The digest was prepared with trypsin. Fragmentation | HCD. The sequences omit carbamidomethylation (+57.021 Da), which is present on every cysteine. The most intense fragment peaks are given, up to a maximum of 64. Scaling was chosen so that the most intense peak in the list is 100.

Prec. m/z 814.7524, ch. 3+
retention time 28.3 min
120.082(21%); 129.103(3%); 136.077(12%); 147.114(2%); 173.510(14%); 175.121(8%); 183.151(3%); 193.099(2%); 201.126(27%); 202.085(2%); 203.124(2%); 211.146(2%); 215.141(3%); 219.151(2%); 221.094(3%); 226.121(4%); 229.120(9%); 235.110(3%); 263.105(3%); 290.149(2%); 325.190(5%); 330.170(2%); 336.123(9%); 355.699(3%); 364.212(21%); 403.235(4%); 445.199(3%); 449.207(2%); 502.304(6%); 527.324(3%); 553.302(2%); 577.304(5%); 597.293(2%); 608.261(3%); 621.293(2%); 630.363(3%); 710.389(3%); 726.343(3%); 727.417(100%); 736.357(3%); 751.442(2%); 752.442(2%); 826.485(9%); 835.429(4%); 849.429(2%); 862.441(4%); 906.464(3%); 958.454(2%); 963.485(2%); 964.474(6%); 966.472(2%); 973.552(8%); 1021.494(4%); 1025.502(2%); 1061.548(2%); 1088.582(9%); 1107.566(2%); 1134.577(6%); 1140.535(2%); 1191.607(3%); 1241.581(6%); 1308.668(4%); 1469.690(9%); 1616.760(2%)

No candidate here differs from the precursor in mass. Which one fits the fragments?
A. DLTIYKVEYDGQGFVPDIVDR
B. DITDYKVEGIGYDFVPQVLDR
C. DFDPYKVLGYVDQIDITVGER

Answer: B
Ion types: b and y; matched: 7 for A, 24 for B and 3 for C.

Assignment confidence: 99%
Explained peaks:
m/z 120.082: Imm-F
m/z 136.077: Imm-Y
m/z 175.121: y1
m/z 193.099: internal GY-CO
m/z 201.126: a2
m/z 215.141: internal IT
m/z 221.094: internal GY
m/z 226.121: internal PQ
m/z 229.120: b2
m/z 235.110: internal DF-CO
m/z 263.105: internal DF
m/z 290.149: y2
m/z 325.190: internal VPQ
m/z 330.170: b3
m/z 336.123: internal GYD
m/z 355.699: y6-NH3^2
m/z 364.212: y6^2
m/z 403.235: y3
m/z 445.199: b4
m/z 449.207: internal IGYD
m/z 502.304: y4
m/z 553.302: internal PQVLD
m/z 608.261: b5
m/z 630.363: y5
m/z 710.389: y6-NH3
m/z 726.343: b13-H2O^2
m/z 727.417: y6
m/z 736.357: b6
m/z 826.485: y7
m/z 835.429: b7
m/z 964.474: b8
m/z 973.552: y8
m/z 1021.494: b9
m/z 1088.582: y9
m/z 1107.566: y19^2
m/z 1134.577: b10
m/z 1191.607: b11
m/z 1308.668: y11
m/z 1469.690: b13
m/z 1616.760: b14